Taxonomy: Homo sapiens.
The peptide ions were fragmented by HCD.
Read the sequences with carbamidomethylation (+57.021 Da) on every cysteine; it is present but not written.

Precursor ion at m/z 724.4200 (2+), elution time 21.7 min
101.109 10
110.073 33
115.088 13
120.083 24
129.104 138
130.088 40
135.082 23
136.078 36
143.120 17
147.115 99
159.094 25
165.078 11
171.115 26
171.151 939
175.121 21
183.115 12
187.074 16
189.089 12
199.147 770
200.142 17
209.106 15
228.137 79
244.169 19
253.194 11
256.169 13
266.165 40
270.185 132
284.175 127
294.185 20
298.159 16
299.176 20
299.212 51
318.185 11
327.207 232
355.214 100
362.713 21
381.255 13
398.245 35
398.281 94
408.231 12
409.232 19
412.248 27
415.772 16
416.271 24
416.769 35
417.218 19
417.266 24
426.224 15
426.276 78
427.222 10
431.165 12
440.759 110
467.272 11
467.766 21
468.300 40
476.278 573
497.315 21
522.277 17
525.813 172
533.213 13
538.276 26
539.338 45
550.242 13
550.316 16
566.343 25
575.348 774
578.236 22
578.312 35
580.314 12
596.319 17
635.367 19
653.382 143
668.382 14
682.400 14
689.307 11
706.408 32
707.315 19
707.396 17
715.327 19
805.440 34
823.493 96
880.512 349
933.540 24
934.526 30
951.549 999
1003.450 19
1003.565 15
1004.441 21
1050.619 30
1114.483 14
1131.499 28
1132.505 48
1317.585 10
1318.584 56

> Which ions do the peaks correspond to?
{"147.115": "y(1)", "284.175": "y(2)", "355.214": "y(3)", "468.300": "y(4)", "539.338": "y(5)", "653.382": "y(6)", "362.713": "y(7)++", "823.493": "y(8)", "412.248": "y(8)++", "880.512": "y(9)", "440.759": "y(9)++", "951.549": "y(10)", "476.278": "y(10)++", "1050.619": "y(11)", "525.813": "y(11)++", "575.348": "y(12)++", "299.176": "b(2)", "398.245": "b(3)", "497.315": "b(4)", "129.104": "y(1)-H2O", "130.088": "y(1)-NH3", "266.165": "y(2)-H2O", "707.396": "y(7)-NH3", "934.526": "y(10)-NH3", "467.766": "y(10)-NH3++", "143.120": "VA-CO internal", "171.115": "VA internal", "171.151": "VV-CO internal", "199.147": "VV internal", "209.106": "AH internal", "228.137": "VAG internal", "256.169": "ALA internal", "270.185": "VVA internal", "327.207": "VVAG internal", "398.281": "KVVA internal", "101.109": "K immonium", "110.073": "H immonium"}

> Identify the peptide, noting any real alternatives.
{"(+42.01)-QKVVAGVANALAHK": "99%"}

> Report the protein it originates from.
Hemoglobin subunit delta (HBD, P02042), residues 132 to 145 (not unique: other genes encoding it, 1).